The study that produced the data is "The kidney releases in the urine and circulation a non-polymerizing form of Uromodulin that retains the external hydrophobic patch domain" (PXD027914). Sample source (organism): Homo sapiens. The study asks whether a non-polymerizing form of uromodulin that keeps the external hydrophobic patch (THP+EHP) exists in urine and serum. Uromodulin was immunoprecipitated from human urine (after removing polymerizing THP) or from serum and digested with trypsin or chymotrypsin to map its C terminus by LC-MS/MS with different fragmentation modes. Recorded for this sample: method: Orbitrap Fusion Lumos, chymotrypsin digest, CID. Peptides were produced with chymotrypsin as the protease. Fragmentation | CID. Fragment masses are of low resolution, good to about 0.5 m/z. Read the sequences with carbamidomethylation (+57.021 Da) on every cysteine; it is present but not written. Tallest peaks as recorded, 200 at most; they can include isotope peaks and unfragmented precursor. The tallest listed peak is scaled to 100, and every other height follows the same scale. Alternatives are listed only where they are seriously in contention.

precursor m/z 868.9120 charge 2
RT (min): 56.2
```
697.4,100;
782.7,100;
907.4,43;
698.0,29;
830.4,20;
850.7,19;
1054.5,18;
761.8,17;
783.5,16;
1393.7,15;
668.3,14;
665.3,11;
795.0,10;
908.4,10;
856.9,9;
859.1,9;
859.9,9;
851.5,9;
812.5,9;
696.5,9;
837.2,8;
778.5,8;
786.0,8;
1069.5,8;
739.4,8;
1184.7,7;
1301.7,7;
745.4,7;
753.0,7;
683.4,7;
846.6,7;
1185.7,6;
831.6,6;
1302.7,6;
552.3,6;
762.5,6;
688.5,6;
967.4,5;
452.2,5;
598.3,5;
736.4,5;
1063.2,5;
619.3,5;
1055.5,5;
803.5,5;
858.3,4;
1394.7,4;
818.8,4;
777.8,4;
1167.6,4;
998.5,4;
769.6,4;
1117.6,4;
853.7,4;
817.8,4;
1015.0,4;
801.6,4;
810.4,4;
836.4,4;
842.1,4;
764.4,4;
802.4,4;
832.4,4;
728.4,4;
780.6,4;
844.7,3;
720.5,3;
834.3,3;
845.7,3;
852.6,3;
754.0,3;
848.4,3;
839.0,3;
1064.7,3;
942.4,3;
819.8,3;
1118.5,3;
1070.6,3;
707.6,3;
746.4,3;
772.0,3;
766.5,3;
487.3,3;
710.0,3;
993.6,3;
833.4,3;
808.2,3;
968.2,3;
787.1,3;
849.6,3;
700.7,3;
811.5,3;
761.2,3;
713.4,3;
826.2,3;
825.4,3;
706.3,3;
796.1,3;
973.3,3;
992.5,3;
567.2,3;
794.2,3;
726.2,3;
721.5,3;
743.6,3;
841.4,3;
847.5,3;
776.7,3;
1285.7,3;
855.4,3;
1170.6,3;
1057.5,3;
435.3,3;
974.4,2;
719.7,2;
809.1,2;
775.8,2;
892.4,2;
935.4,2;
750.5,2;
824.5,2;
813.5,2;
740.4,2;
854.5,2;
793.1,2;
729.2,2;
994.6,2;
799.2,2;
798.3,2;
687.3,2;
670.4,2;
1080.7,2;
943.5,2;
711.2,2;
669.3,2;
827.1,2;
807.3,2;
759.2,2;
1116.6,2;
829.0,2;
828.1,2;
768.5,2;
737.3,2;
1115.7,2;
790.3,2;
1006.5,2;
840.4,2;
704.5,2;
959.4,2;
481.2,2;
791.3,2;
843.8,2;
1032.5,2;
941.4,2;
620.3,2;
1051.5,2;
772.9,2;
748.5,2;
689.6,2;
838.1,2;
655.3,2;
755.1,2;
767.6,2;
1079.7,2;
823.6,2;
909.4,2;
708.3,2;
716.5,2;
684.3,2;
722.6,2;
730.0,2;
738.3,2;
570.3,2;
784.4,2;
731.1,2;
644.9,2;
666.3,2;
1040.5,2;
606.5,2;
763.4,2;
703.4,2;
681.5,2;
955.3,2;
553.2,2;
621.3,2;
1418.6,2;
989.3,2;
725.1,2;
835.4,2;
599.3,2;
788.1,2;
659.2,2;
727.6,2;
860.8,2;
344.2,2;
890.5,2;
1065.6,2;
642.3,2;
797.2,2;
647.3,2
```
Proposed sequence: TLEPEIM[Oxidation]PAATDNRY
Conf.: 0.99
Close rivals: n/a
Modified residues: oxidation on M7 | Formula: C74H117N19O27S | Mass error: +0.4 ppm | Explained intensity: 34% | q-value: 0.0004 | Source protein: Aminoacylase-1 (ACY1, Q03154) | Precursor neutral mass: 1735.809 Da | Stretches of unproven order: T1-L2, P4-E5, N13-R14
Ion assignments: 452.2 = y3 | 567.2 = y4 | 668.3 = y5 | 739.4 = y6 | 810.4 = y7 | 907.4 = y8 | 1054.5 = y9 | 1167.6 = y10 | 1393.7 = y12 | 697.4 = y12^2+ | 761.8 = y13^2+ | 683.4 = b6 | 830.4 = b7 | 998.5 = b9 | 1069.5 = b10 | 1170.6 = b11 | 1285.7 = b12 | 778.5 = b14^2+ | 552.3 = b5-18 | 665.3 = b6-18 | 812.5 = b7-18 | 553.2 = b5-18 M+1 | 666.3 = b6-18 M+1 | 669.3 = y5 M+1 | 684.3 = b6 M+1 | 740.4 = y6 M+1 | 813.5 = b7-18 M+1 | 831.6 = b7 M+1 | 908.4 = y8 M+1 | 1055.5 = y9 M+1 | 1070.6 = b10 M+1 | 1394.7 = y12 M+1